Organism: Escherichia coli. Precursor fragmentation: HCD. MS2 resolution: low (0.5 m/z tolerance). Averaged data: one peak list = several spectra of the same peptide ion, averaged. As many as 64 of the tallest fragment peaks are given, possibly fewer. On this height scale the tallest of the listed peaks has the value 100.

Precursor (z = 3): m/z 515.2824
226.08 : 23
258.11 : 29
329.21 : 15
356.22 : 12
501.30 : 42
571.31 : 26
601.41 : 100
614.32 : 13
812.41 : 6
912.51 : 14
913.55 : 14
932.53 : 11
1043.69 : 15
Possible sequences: {"ADAATAISELNALGVK": "fairly confident"}
Chemical formula: C66H114N18O24
Calculated mass: 1542.8253 Da
Stretches of unproven order: A1-A3, T5-A6, S8-L10, N11-K16
Explained peaks: y6 = 601.41, y10 = 1043.69, b3 = 258.11, b4 = 329.21, b6 = 501.30, b7 = 614.32, y9-18 = 912.51, y9-17 = 913.55, b9-18 = 812.41